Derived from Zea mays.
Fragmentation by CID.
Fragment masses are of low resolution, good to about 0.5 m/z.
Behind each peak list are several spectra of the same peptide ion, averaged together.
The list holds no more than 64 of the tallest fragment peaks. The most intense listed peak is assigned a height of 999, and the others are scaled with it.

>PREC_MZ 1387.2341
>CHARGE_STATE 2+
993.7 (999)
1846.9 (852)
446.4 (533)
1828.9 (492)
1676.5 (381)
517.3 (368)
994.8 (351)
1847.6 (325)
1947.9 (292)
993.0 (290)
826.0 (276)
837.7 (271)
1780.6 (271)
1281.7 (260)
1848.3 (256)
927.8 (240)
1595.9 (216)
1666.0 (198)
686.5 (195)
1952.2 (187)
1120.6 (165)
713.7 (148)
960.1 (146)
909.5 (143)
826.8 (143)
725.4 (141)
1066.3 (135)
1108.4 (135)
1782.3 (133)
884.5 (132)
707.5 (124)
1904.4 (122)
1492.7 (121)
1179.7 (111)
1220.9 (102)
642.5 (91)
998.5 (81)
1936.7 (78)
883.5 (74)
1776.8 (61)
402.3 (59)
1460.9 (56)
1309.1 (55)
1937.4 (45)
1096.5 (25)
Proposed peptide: [TMT6plex]-TDAPVITPQELAEADGVLFGFPTR
Reliability: strong, 90%
Modified residues: a TMT 6/10/11-plex tag on the N-terminus; Molecular formula: C123[13C]4H198N29[15N]O39; Bond coverage: 10 of 23; Residues the ladder does not order: T1-D2, P4-V5, P8-E10, L11-E13, G16-V17, L18-R24
Labelled peaks: 993.7 y9 | 1846.9 y17 | 446.4 b2 | 517.3 b3 | 994.8 y9 M+1 | 1947.9 y18 | 837.7 y7 | 1281.7 b10 | 927.8 b7 | 1666.0 b14 | 713.7 b5 | 909.5 b7-H2O | 826.8 b6 | 1108.4 y10 | 707.5 y6-NH3 | 1492.7 y14 | 1179.7 y11 | 1937.4 b17